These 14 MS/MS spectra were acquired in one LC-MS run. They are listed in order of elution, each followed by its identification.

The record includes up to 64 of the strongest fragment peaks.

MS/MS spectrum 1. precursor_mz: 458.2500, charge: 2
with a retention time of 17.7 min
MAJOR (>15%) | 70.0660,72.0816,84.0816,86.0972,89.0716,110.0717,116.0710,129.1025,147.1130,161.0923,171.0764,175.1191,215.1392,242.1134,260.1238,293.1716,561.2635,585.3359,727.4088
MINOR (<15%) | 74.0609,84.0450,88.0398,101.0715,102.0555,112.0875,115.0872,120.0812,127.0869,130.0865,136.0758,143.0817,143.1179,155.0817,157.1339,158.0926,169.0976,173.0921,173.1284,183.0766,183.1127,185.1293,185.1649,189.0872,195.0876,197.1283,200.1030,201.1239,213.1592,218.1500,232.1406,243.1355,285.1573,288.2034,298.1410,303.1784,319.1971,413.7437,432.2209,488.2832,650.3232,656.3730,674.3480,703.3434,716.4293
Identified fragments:
y1	175.12
y2	288.20
y4	488.28
y5	585.34
y5^2+	293.17
y6	656.37
y7	727.41
b2	189.09
b3	260.12
y1-NH3	158.09
b2-H2O	171.08
b3-H2O	242.11
a2	161.09
internal AA-CO	115.09
internal AA	143.08
internal TA-H2O	155.08
internal AP	169.10
internal TA	173.09
internal EL-CO	215.14
internal EL	243.14
internal PAE	298.14
imm(P)	70.07
imm(T)	74.06
imm(E-H2O)	84.05
imm(L/I)	86.10
imm(E)	102.06
imm(R-NH3)	112.09
Candidate peptides:
  STAAPAELR: secure

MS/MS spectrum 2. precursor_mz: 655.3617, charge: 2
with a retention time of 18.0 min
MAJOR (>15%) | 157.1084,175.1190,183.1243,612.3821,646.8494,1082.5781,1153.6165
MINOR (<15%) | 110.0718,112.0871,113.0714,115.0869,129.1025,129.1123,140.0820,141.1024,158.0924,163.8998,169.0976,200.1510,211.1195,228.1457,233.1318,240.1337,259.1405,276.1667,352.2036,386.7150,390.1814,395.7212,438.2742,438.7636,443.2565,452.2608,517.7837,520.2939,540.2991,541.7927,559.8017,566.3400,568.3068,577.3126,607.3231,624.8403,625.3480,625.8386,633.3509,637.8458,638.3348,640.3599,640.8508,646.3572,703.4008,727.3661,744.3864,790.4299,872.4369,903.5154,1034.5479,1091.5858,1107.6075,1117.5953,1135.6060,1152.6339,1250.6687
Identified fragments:
y1	175.12
y2	276.17
y4	520.29
y5	607.32
y6	744.39
y7	872.44
y9	1082.58
y9^2+	541.79
y10	1153.62
y10^2+	577.31
b2	228.15
b5	566.34
b6	703.40
b6^2+	352.20
b7	790.43
b7^2+	395.72
b8	903.52
b8^2+	452.26
b9	1034.55
b9^2+	517.78
b10	1135.61
b10^2+	568.31
y1-H2O	157.11
y1-NH3	158.09
y2-NH3	259.14
y3-NH3	390.18
b2-NH3	211.12
b7-H2O^2+	386.72
b8-H2O^2+	443.26
b10-H2O	1117.60
a1	129.11
a2	200.15
a10	1107.61
parent-H2O^2+	646.36
parent-NH3^2+	646.85
internal AP-CO	141.10
internal AP	169.10
imm(H)	110.07
imm(R-NH3)	112.09
Candidate peptides:
  RAPLQHSLMTR: secure

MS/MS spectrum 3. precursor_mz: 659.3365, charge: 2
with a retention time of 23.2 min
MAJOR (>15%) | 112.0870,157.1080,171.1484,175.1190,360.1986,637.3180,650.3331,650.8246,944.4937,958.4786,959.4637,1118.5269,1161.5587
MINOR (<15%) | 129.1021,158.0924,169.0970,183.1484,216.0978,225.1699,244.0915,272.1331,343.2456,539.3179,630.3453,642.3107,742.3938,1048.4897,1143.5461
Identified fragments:
y1	175.12
y3	360.20
y10	1048.49
y11	1161.56
b7	742.39
b9	958.48
b11	1143.55
y1-H2O	157.11
y1-NH3	158.09
y2-NH3	272.13
a3	343.25
parent-H2O^2+	650.33
parent-NH3^2+	650.82
imm(R-NH3)	112.09
Candidate peptides:
  RLTGAGWTDANR: probable

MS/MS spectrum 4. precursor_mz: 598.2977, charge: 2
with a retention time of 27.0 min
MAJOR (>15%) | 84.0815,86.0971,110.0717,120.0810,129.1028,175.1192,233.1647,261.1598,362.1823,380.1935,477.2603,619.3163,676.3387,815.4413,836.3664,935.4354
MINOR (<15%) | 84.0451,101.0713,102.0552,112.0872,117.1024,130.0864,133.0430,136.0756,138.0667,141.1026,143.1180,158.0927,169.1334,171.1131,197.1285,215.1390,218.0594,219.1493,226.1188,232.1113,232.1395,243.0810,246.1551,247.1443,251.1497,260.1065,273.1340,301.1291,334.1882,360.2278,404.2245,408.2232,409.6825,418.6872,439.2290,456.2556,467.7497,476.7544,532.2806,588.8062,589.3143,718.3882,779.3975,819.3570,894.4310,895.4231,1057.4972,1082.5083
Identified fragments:
y1	175.12
y2	246.16
y4	404.22
y6	532.28
y7	619.32
y8	676.34
y9	836.37
y9^2+	418.69
y10	935.44
y11	1082.51
b2	261.16
b3	360.23
y1-NH3	158.09
y9-H2O^2+	409.68
a2	233.16
internal C[+57.0215]G	218.06
internal FV-CO	219.15
internal VC[+57.0215]-CO	232.11
internal FV	247.14
internal VC[+57.0215]	260.11
imm(L/I)	86.10
imm(R-NH3)	112.09
imm(F)	120.08
imm(C(cam))	133.04
Candidate peptides:
  IFVC[+57.0215]GSGASAAR: secure

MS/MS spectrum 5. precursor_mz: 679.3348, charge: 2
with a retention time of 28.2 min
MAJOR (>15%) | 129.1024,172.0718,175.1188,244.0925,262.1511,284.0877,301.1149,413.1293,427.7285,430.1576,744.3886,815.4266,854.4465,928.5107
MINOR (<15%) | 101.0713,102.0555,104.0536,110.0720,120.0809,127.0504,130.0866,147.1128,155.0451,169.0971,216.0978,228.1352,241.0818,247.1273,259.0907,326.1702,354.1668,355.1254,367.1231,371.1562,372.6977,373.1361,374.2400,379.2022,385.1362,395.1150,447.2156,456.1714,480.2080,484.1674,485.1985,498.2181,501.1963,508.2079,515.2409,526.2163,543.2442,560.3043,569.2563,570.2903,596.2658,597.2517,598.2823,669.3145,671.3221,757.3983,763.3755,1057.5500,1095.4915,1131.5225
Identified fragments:
y1	147.11
y3	374.24
y5	560.30
y7	744.39
y7^2+	372.70
y8	815.43
y9	928.51
y10	1057.55
b2	172.07
b3	301.11
b4	430.16
b5	543.24
y1-H2O	129.10
y1-NH3	130.09
b2-NH3	155.05
b3-NH3	284.09
b4-NH3	413.13
b5-NH3	526.22
b6-H2O	596.27
b6-NH3	597.25
internal AP	169.10
internal NE-CO	216.10
internal NI	228.14
internal EE-H2O	241.08
internal NE	244.09
internal EE	259.09
internal NEE-H2O	355.13
internal PSAD	371.16
internal NEE	373.14
internal PSADN	485.20
internal PSADNI	598.28
imm(E)	102.06
Candidate peptides:
  GNEEIAPSADNIK: secure

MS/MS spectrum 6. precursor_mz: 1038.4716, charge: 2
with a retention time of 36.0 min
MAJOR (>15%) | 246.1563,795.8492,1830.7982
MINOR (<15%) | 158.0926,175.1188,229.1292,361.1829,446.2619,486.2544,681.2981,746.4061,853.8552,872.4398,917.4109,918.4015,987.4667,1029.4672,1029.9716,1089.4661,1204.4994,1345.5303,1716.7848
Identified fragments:
y1	175.12
y2	246.16
y3	361.18
y9	1089.47
y10	1204.50
y13^2+	795.85
y15^2+	917.41
b4	486.25
b7	872.44
b8	987.47
b15	1830.80
y1-NH3	158.09
y2-NH3	229.13
parent-H2O^2+	1029.47
parent-NH3^2+	1029.97
Candidate peptides:
  IEKDTERDYFMSAEDAR: probable

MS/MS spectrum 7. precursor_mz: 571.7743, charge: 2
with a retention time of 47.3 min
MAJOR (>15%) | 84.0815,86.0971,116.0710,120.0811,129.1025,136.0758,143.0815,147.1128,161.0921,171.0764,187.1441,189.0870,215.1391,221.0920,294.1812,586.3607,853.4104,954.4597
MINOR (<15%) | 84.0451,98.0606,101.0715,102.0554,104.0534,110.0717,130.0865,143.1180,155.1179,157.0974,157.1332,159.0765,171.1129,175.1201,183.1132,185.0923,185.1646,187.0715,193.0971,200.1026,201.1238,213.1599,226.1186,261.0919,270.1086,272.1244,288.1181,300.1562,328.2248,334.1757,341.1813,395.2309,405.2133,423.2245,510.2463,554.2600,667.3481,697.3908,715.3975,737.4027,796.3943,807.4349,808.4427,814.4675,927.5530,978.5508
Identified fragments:
y1	147.11
y2	294.18
y3	423.22
y4	554.26
y5	667.35
y5^2+	334.18
y6	796.39
y7	853.41
y8	954.46
b2	189.09
y1-H2O	129.10
y1-NH3	130.09
y3-H2O	405.21
b2-H2O	171.08
b3-H2O	272.12
a2	161.09
internal TG	159.08
internal GE	187.07
internal ME	261.09
internal TGE-H2O	270.11
internal TGE	288.12
internal GEL	300.16
imm(E-H2O)	84.05
imm(K-NH3)	84.08
imm(L/I)	86.10
imm(E)	102.06
imm(M)	104.05
imm(F)	120.08
Candidate peptides:
  STTGELMEFK: secure

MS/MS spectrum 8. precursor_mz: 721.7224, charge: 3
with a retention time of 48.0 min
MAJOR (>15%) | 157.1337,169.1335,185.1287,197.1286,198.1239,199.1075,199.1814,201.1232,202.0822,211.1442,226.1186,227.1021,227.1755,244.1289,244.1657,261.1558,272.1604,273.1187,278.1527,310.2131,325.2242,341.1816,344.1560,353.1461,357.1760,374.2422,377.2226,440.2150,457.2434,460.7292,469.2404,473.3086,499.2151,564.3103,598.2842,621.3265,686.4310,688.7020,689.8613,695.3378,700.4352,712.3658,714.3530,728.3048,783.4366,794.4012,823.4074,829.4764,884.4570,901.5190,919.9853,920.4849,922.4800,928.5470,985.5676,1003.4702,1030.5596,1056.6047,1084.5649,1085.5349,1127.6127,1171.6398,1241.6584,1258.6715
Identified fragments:
y2	278.15
y3	377.22
y6	686.43
y9	901.52
y10	1030.56
y11	1127.61
y11^2+	564.31
y12	1241.66
y12^2+	621.33
y15^2+	783.44
y18^2+	919.99
y20^3+	688.70
b2	197.13
b5	469.24
b6	598.28
b7	695.34
b8	794.40
a2	169.13
internal QGS	273.12
internal PLV	310.21
internal PVK	325.22
internal PQGSE	499.22
y18^2+ isotope	920.48
Candidate peptides:
  VPQGSEPVKNPEGSAPLVVMK: secure
Probably mixed in: IASNAGVEGAVVINK (2+, m/z 721.40): b2 185.13, y2 261.16, b3 272.16, y3 374.24, b5 457.24, y4 473.31, y7 700.44, y8 829.48, y9 928.55, y10 985.57, y11 1056.60

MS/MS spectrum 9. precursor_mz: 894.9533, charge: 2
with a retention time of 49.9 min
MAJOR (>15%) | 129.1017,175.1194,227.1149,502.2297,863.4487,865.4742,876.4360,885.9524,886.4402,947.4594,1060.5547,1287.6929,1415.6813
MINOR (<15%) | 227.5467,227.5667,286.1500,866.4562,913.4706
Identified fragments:
y1	175.12
y8	876.44
y9	947.46
y10	1060.55
y12	1287.69
b4	502.23
b8	913.47
b13	1415.68
y2-NH3	286.15
b2-NH3	227.11
parent-H2O^2+	885.95
parent-NH3^2+	886.44
Candidate peptides:
  SREENLLAAC[+57.0215]SALAQR: probable

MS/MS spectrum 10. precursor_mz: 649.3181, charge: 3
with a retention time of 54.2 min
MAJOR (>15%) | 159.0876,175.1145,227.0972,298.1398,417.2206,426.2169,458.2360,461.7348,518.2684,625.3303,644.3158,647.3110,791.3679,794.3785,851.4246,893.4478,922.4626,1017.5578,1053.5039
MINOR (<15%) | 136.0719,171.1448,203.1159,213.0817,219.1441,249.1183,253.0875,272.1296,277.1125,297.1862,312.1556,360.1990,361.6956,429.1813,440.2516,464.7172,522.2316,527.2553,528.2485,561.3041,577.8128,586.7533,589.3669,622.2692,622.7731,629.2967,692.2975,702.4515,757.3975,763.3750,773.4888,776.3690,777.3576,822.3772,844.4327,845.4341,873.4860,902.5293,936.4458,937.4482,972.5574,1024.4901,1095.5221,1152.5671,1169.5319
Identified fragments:
y3	360.20
y4	417.22
y5	518.27
y6	647.31
y7	794.38
y8	893.45
y9	1024.49
y10	1095.52
b7	625.33
b8^2+	361.70
b9	851.42
b9^2+	426.22
b10	922.46
b10^2+	461.73
b11	1053.50
b11^2+	527.26
b12	1152.57
y6-H2O	629.30
y7-H2O	776.37
y7-NH3	777.36
y18-NH3^2+	936.45
internal PEA	298.14
internal PDV	312.16
internal PEAM	429.18
internal KPDV	440.25
internal PEAMV	528.25
Candidate peptides:
  GGAKPDVPEAMVFETGANR: secure
Probably mixed in: GREYEGVHDEAISLLTR (3+, m/z 649.00): y5 589.37, b6 692.30, y6 702.45, y7 773.49, b7 791.37, y8 902.53, y9 1017.56

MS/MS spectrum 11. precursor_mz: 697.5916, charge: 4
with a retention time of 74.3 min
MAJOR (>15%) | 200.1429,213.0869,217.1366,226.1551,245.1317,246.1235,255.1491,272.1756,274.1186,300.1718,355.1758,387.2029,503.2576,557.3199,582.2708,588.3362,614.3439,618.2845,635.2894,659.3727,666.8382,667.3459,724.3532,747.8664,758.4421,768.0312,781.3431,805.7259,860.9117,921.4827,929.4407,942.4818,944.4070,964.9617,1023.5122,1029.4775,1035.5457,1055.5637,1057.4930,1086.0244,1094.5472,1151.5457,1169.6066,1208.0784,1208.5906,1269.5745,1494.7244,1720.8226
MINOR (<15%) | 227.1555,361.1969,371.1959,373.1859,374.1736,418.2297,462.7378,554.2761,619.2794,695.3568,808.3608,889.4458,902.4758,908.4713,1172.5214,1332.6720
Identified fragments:
y4	503.26
y5	618.28
y6	781.34
y7	944.41
y8	1057.49
y9	1172.52
y10	1269.57
y10^2+	635.29
y12	1494.72
y12^2+	747.87
y14	1720.82
y14^2+	860.91
y15^2+	929.44
y16^2+	964.96
y17^2+	1029.48
y18^2+	1086.02
y18^3+	724.35
y19^2+	1151.55
y19^3+	768.03
y20^2+	1208.08
y20^3+	805.73
b3	373.19
b3-H2O	355.18
internal MLE	374.17
internal SWL	387.20
y20^2+ isotope	1208.59
Candidate peptides:
  VSWLMLEAHPEPKPDLYYDAQER: secure

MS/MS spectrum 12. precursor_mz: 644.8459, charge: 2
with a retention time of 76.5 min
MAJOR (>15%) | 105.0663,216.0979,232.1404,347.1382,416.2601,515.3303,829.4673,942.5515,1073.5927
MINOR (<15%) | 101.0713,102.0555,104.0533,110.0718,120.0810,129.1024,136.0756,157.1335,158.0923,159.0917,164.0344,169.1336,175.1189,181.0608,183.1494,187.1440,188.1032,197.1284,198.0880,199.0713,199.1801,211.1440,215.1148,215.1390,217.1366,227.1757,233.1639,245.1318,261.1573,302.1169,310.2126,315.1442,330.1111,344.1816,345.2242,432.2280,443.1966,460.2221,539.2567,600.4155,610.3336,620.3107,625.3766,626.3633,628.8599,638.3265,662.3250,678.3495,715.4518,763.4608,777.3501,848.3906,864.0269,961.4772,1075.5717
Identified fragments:
y1	175.12
y2	232.14
y3	345.22
y4	416.26
y5	515.33
y7	829.47
y8	942.55
y9	1073.59
b2	216.10
b3	347.14
b4	460.22
y1-NH3	158.09
y2-NH3	215.11
y6-NH3	626.36
b2-H2O	198.09
b2-NH3	199.07
b3-NH3	330.11
b4-NH3	443.20
a2	188.10
a4	432.23
internal ML-CO	217.14
internal ML	245.13
internal WQ	315.14
imm(Q)	101.07
imm(M)	104.05
imm(W)	159.09
Candidate peptides:
  SQMLWQVAIGR: secure

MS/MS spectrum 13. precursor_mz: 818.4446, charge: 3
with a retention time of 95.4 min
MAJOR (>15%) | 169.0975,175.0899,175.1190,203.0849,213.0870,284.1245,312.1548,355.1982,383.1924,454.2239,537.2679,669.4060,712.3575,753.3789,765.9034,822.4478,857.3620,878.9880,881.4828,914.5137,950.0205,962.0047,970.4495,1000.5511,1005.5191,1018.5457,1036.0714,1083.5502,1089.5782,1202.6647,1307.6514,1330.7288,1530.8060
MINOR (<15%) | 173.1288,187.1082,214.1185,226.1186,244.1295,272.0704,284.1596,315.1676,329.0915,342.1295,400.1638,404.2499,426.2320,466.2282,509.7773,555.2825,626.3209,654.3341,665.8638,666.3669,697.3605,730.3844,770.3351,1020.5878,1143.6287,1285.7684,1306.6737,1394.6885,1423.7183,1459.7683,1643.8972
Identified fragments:
y1	175.12
y6	669.41
y8	881.48
y9	1018.55
y9^2+	509.78
y10	1089.58
y11	1202.66
y13	1330.73
y13^2+	665.86
y14	1459.77
y14^2+	730.38
y15	1530.81
y15^2+	765.90
y16	1643.90
y16^2+	822.45
y17^2+	878.99
y18^2+	914.51
y19^2+	950.02
y20^2+	1000.55
y21^2+	1036.07
b2	169.10
b3	284.12
b4	383.19
b5	454.22
b6	555.28
b7	626.32
b8	697.36
b6-H2O	537.27
a4	355.20
a5	426.23
internal PD	213.09
internal ATA-H2O	226.12
internal ATA	244.13
internal PDV	312.15
internal ATAA	315.17
y13^2+ isotope	666.37
Candidate peptides:
  APDVATAALLAEGALAHPDNPVLAR: secure

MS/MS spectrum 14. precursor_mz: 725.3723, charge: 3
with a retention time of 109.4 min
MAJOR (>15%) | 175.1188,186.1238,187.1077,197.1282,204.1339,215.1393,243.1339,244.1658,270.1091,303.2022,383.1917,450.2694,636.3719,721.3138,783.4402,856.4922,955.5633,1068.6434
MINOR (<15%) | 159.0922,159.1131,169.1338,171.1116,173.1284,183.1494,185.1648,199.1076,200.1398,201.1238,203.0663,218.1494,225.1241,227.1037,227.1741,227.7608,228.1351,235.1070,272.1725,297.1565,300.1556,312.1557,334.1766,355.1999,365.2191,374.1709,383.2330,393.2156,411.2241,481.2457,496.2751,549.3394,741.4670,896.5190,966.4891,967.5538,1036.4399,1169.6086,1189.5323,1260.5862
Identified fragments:
y2	204.13
y3	303.20
y4	450.27
y5	549.34
y6	636.37
y7	783.44
y8	896.52
y9	967.55
y11	1169.61
y18^2+	966.49
b2	243.13
y2-H2O	186.12
y2-NH3	187.11
b2-H2O	225.12
b3-H2O	312.16
b4-H2O	411.22
b11-H2O	1189.53
b12-H2O	1260.59
a2	215.14
internal IS-CO	173.13
internal IS	201.12
internal SD	203.07
internal FS	235.11
internal DAL	300.16
internal FSV	334.18
internal FSVF	481.25
Candidate peptides:
  EISVEGKDFSDALFSVFVGK: secure

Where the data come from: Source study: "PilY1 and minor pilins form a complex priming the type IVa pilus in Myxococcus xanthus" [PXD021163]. Source organism: Myxococcus xanthus DK 1622. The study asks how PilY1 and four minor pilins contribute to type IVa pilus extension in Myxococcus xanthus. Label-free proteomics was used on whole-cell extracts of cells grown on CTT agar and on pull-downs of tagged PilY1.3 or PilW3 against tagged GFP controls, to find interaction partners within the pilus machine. Conditions of this sample: strain: DK1622 derivative. The proteins underwent trypsin digestion. MS/MS acquired on Q Exactive.